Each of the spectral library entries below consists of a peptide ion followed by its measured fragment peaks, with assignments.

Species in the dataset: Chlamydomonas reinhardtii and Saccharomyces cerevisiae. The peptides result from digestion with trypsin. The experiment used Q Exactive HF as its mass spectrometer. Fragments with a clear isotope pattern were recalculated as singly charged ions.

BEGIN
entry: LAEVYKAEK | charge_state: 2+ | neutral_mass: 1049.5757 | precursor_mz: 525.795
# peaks
74.061=4
84.045=5 Imm-E-H2O
84.081=21 Imm-K-NH3
85.011=16
86.097=100 Imm-L/I
92.017=10
101.071=5
102.055=11 Imm-E
103.022=17
103.039=24
110.072=10
112.087=4
115.021=4
115.087=4
117.055=5
118.999=6
120.081=21
121.032=5
122.081=26
129.054=7
129.065=4
129.102=57 y1-H2O
130.087=13 y1-NH3
134.993=14
136.063=3
136.076=42 Imm-Y
137.027=3
143.118=5
144.048=5
147.065=4
147.077=4
147.113=27 y1
152.057=3
153.004=5
155.081=4
157.134=66 a2
158.093=4
160.043=13
161.009=4
161.027=4
171.047=4
171.113=4
173.093=6 internal AE-CO
175.119=25
176.020=5
178.053=75
180.050=7
181.097=12
183.113=4
185.129=67 b2
200.104=3
201.088=14 internal AE
201.123=5 internal EV-CO
205.035=7
210.025=34
212.021=4
216.134=8
219.049=4
223.596=7
229.119=5 internal EV
230.150=6
232.141=9
234.145=42
237.062=3
240.135=3
242.114=3
249.160=4
258.146=5 y2-H2O
275.101=4
276.155=3 y2
292.129=20
292.165=9 internal YK
294.667=3
300.156=3 internal AEV
314.172=19 b3
325.127=3
329.182=3 y3-H2O
338.182=5
345.180=4
345.225=5
347.195=13 y3
362.202=3
379.160=6
398.059=3
411.717=4
432.260=3
433.734=7 y7^2+
462.264=4
463.204=4
475.290=10 y4
481.207=6
490.231=4
519.289=12
573.300=4
591.312=5
638.352=32 y5
737.418=26 y6
848.451=22 y7-H2O
866.463=35 y7
937.498=41 y8
END
Estimated confidence: almost certain

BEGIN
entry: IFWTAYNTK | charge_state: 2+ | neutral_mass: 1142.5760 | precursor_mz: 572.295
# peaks
84.045=6
84.081=12 Imm-K-NH3
85.011=5
86.097=100 Imm-L/I
87.044=3
87.056=4 Imm-N
100.076=3
101.060=4
101.072=7
102.055=3
103.022=7
103.039=5
110.072=7
115.087=4
118.999=10
119.049=16
119.070=3
120.081=46 Imm-F
127.087=5
129.066=3
129.102=41 y1-H2O
130.065=5
130.087=9 y1-NH3
134.993=14
135.047=3
136.076=14 Imm-Y
143.082=3
143.118=5
147.113=18 y1
150.988=3
153.004=3
155.082=2
157.097=3
157.134=3
159.091=25 Imm-W
160.043=3
167.082=3
170.060=3
171.113=5
173.129=22
175.089=8
175.119=10
178.053=10
183.114=3
183.149=3
185.093=6
185.128=4
185.165=27
187.145=3
197.129=3
198.088=3
199.181=17
200.140=6
201.124=13
203.020=3
203.085=3
205.036=3
207.113=4
210.026=10
213.160=12
216.099=4
223.108=5
223.959=6
226.119=3
227.176=3
228.134=4
229.117=2
233.165=44 a2
237.112=6
242.186=8
244.167=3
248.160=5 y2
261.160=12 b2
275.208=11
277.105=14
280.165=8
298.176=9
306.158=3
318.095=3
319.042=4
319.118=7
362.205=10 y3
388.292=3
426.271=12
444.284=4
450.198=3 internal TAYN
475.322=4
486.281=3
516.314=5
525.268=10 y4
554.357=10
596.302=13 y5
643.414=5
658.339=3
659.331=3
697.352=24 y6
866.414=3 y7-NH3
872.488=8
883.432=22 y7
1030.497=3 y8
END
Estimated confidence: almost certain